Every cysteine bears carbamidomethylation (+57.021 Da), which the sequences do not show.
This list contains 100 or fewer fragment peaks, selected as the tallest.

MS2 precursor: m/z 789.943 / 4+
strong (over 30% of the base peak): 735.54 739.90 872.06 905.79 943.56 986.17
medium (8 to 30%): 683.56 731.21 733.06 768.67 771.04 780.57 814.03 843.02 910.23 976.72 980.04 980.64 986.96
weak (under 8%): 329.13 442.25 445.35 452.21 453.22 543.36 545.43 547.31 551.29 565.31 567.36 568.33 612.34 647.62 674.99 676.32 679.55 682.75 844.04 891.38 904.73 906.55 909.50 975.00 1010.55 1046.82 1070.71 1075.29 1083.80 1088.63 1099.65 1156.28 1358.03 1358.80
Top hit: TVQLTSSELESTLETLK(+4)AENQPIR(+6)DVLK(+4) (90%)
Mods: a SILAC label on K17, a heavy SILAC label on R24 and a SILAC label on K28
Intensity explained: 51%
Bond coverage: 6 of 27
Protein: Leucine-rich PPR motif-containing protein, mitochondrial (LRPPRC, P42704)
Protein positions: 656-683
Observed mass: 3155.743 Da
Residues the ladder does not order: T1-V2, S6-E8, E10-K28
Annotated peaks: b3 (329.13); b5 (543.36); y6-H2O (735.54); y23³⁺ (872.06); y24³⁺ (905.79); y25³⁺ (943.56); y26³⁺ (986.17); b10-H2O (1070.71); y19²⁺ (1099.65); y20²⁺ (1156.28)

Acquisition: Source organism: Homo sapiens. Conditions of this sample: strain: 293T; material: cell lysate; extract: streptavidin affinity purification. Proteolysis was carried out with trypsin. Analysis was carried out on LTQ Orbitrap Velos. Low-resolution MS/MS; allow 0.5 m/z on fragment masses.